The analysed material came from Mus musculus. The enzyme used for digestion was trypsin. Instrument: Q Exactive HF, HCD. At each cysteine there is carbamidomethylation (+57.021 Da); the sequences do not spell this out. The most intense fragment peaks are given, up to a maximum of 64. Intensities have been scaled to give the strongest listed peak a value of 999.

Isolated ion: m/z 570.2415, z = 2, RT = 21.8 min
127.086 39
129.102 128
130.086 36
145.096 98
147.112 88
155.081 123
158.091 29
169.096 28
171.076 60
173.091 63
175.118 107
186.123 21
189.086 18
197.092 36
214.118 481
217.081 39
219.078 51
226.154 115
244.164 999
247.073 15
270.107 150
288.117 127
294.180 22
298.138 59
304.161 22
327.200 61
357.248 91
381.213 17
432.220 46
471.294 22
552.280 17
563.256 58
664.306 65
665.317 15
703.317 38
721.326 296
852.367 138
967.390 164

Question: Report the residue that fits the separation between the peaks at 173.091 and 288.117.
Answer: Spacing 115.026 -> aspartate (D), residue mass 115.027.

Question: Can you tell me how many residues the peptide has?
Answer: Peptide length = 10 residues.

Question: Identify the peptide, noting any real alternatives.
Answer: ATDMGTMQER
Match confidence: 99%

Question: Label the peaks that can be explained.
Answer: 145.10 = a2, 155.08 = b2-H2O, 158.09 = y1-NH3, 173.09 = b2, 175.12 = y1, 270.11 = b3-H2O, 288.12 = b3, 304.16 = y2, 432.22 = y3, 563.26 = y4, 664.31 = y5, 703.32 = y6-H2O, 721.33 = y6, 852.37 = y7, 967.39 = y8

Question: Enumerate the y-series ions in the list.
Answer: y1, y2, y3, y4, y5, y6, y7 and y8.

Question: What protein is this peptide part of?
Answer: ATP synthase F(1) complex catalytic subunit beta, mitochondrial (Atp5f1b, P56480), residues 336 to 345.

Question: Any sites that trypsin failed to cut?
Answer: There are none.